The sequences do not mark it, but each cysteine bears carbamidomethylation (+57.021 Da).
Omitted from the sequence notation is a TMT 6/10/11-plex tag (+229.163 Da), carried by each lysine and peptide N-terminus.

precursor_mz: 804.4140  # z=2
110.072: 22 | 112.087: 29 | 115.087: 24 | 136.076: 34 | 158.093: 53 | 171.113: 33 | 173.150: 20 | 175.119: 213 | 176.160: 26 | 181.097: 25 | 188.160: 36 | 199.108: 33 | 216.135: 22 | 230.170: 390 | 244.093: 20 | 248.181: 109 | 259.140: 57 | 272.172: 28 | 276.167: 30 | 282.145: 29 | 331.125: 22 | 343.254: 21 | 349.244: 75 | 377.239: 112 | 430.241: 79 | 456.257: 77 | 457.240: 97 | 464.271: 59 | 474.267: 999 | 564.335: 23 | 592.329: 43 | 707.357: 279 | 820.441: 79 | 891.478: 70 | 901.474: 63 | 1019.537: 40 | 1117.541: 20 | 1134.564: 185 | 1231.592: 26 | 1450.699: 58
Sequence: FSQDLAQDPTTR (0.99)
Modifications: only the fixed ones
Mass error: -1.2 ppm
Backbone bonds with an ion: 10 of 11
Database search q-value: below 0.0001
Neutral mass: 1606.813 Da
Order taken from the database: P9-T10
Fragment ions: {"y4": 474.27, "tag ion": 230.17, "b4": 707.36, "y1": 175.12, "b8": 1134.56, "b1": 377.24, "y4-NH3": 457.24, "b5": 820.44, "y4-H2O": 456.26, "a1": 349.24, "b6": 891.48, "y8": 901.47, "b2": 464.27, "y2-NH3": 259.14, "y1-NH3": 158.09, "b3": 592.33, "b7": 1019.54, "internal-PT-CO": 171.11, "internal-PT": 199.11, "y2": 276.17, "imm R-NH3": 112.09, "internal-PT-H2O": 181.10, "a3": 564.34, "internal-SQD": 331.13, "b8-NH3": 1117.54, "internal-QD": 244.09}

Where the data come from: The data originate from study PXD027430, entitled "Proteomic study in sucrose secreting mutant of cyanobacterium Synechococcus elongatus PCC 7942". Taxon: Synechococcus elongatus PCC 7942 = FACHB-805. Proteomic analysis of a Synechococcus elongatus PCC 7942 strain engineered for inducible sucrose secretion, to see how sucrose export changes the proteome. Samples were TMT-labelled and pooled, so the single run holds several conditions mixed together. Experimental condition: strain: PCC 7942. Digest: trypsin. For these measurements the instrument was Q Exactive HF.